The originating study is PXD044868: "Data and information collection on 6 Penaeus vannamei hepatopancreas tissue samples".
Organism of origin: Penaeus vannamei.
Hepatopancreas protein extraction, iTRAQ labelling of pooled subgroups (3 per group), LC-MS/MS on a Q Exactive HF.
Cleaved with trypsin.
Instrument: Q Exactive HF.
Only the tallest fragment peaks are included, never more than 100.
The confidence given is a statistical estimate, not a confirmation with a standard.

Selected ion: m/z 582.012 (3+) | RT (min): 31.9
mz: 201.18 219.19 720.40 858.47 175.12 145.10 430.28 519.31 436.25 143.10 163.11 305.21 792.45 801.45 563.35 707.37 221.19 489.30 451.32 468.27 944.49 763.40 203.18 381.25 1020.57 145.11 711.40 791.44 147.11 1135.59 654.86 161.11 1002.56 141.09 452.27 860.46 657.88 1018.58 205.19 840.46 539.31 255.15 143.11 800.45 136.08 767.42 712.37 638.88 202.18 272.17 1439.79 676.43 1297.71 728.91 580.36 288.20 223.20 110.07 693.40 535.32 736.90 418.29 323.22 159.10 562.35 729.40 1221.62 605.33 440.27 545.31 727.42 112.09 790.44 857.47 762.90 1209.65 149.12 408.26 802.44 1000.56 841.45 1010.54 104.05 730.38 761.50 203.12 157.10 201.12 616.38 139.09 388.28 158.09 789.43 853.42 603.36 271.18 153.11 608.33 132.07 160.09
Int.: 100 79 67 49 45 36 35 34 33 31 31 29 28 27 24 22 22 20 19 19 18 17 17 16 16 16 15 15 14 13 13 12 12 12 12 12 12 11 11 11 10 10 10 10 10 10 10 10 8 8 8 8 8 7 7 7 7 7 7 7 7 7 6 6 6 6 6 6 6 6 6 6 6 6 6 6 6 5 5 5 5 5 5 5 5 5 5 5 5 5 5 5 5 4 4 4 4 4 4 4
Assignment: (itraq8)-YALDK(itraq8)DAALR
How sure: 0.99
Chemical formula: C64[13C]14H130N20[15N]2O22
Monoisotopic mass: 1743.0140 Da
Matched intensity: 24%
Bond coverage: 8 of 9
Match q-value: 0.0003
Neutral mass: 1743.014 Da
Matched peaks:
175.12,y1 +R
288.20,y2 +L
430.28,y4 +AA
545.31,y5 +D
489.30,y6++ +K(itraq8)
603.36,y8++ +LD
638.88,y9++ +A
468.27,b1 +(itraq8)-Y
539.31,b2 +A
767.42,b4 +LD
657.88,b6++ +K(itraq8)D
693.40,b7++ +A
728.91,b8++ +A
158.09,y1-NH3
271.18,y2-NH3
1297.71,b6-NH3
1439.79,b8-NH3
720.40,b8-NH3++
440.27,a1
112.09,R-NH3 immonium
136.08,Y immonium
305.21,cleaved tag